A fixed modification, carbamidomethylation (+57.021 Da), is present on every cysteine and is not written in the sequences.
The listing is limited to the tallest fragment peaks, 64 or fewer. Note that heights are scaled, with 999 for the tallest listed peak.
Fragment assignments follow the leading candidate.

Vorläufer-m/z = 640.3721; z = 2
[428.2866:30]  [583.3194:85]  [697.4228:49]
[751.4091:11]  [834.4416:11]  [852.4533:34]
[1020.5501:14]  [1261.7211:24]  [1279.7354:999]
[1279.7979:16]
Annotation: 428.2866 -> y4, 697.4228 -> y7, 583.3194 -> b5, 751.4091 -> b7, 852.4533 -> b8, 1020.5501 -> b10, 834.4416 -> b8-H2O, 1279.7354 -> precursor
What it could be:
- IRTPDPATPALK (probable, 90%)
Elemental formula: C57H98N16O17; Precursor error: +0.0 ppm; Bond coverage: 4 of 11; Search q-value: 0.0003; Measured neutral mass: 1278.730 Da

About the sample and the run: Species of origin: Caulobacter vibrioides NA1000. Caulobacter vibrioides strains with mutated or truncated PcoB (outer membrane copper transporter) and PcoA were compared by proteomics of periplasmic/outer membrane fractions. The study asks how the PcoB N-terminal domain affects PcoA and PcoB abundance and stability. Sample conditions: strain: NA1000; medium: PYE. The peptides come from proteins digested with trypsin. The data come from timsTOF Pro.